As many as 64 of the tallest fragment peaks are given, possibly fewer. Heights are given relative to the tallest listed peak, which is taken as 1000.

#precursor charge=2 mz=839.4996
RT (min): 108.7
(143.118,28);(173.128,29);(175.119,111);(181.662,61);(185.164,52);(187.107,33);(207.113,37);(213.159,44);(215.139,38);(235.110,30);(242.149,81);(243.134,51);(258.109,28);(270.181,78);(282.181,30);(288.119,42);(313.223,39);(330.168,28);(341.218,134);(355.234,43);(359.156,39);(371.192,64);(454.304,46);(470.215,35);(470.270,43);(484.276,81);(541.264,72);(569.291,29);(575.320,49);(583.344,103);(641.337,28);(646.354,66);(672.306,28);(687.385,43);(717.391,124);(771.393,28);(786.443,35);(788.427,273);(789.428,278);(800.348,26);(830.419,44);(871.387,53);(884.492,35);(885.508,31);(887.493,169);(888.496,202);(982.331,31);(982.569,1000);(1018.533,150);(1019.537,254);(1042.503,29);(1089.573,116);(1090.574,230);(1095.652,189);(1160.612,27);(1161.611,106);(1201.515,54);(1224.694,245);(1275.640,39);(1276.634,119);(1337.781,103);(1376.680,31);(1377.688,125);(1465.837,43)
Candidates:
#1 VLGAIEIPVVAQELAR (secure, 99%)
Mods: none
Formula: C76H132N20O22
Theoretical neutral mass: 1676.9825 Da
Precursor mass error: +1.3 ppm
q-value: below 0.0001
Organism: Mycobacterium tuberculosis
Residues the ladder does not order: V1-L2, A11-A15
Assigned peaks: {"175.119": "y1+", "687.385": "y6+", "786.443": "y7+", "885.508": "y8+", "982.569": "y9+", "1095.652": "y10+", "1224.694": "y11+", "1337.781": "y12+", "1465.837": "y14+", "213.159": "b2+", "270.181": "b3+", "341.218": "b4+", "454.304": "b5+", "583.344": "b6+", "470.270": "y4-H2O+", "185.164": "a2+", "313.223": "a4+", "242.149": "int(LGA)", "355.234": "int(LGAI)", "371.192": "int(QEL)"}
Probable co-eluting peptide: VSITDAAMVAAATLADR/2 at m/z 838.44, with b2+ 187.107, y6+ 646.354, y7+ 717.391, y8+ 788.427, y9+ 887.493, y10+ 1018.533, y11+ 1089.573, y12+ 1160.612, y13+ 1275.640, y14+ 1376.680

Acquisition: Sample source (organism): Mycobacterium tuberculosis H37Rv. The digestion used trypsin. The peptides were measured on Orbitrap Eclipse.